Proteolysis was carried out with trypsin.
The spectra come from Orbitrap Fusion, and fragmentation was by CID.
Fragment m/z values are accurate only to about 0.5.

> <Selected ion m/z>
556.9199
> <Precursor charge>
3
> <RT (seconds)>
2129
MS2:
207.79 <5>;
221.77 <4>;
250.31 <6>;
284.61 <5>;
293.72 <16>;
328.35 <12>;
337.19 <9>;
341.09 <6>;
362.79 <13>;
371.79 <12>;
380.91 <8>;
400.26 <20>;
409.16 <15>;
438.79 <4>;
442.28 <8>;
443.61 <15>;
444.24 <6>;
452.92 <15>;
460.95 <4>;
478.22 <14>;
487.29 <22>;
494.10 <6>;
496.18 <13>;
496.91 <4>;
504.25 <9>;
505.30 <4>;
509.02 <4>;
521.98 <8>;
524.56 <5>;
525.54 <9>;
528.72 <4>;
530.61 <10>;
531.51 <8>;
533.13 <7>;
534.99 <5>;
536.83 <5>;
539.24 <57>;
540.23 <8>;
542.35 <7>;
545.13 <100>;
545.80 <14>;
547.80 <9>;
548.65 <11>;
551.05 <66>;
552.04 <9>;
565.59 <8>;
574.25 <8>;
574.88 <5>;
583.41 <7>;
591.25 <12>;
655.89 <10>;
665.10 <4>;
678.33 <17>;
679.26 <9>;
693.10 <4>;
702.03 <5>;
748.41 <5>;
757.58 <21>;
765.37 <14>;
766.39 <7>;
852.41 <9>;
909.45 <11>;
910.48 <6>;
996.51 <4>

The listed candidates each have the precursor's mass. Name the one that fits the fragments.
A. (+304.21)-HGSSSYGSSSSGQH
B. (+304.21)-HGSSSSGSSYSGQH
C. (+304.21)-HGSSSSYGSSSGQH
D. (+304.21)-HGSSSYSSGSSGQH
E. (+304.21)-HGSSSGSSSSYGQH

Which one? E, (+304.21)-HGSSSGSSSSYGQH. Matching the b and y ions to the spectrum gives 14 for A, 20 for B, 15 for C, 15 for D and 24 for E.

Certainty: 0.99
What each peak is:
| m/z | ion |
|---|---|
| 341.09 | y3+ |
| 504.25 | y4+ |
| 591.25 | y5+ |
| 678.33 | y6+ |
| 765.37 | y7+ |
| 852.41 | y8+ |
| 909.45 | y9+ |
| 996.51 | y10+ |
| 542.35 | y11++ |
| 442.28 | b1+ |
| 221.77 | b1++ |
| 250.31 | b2++ |
| 293.72 | b3++ |
| 337.19 | b4++ |
| 380.91 | b5++ |
| 409.16 | b6++ |
| 452.92 | b7++ |
| 496.18 | b8++ |
| 583.41 | b10++ |
| 757.58 | b13++ |
| 655.89 | b11-H2O++ |
| 487.29 | b8-H2O++ or y4-NH3+ |
| 574.25 | y5-NH3+ or b10-H2O++ |
| 551.05 | parent-H2O+++ |
| 505.30 | y4+ iso1 |
| 679.26 | y6+ iso1 |
| 766.39 | y7+ iso1 |
| 910.48 | y9+ iso1 |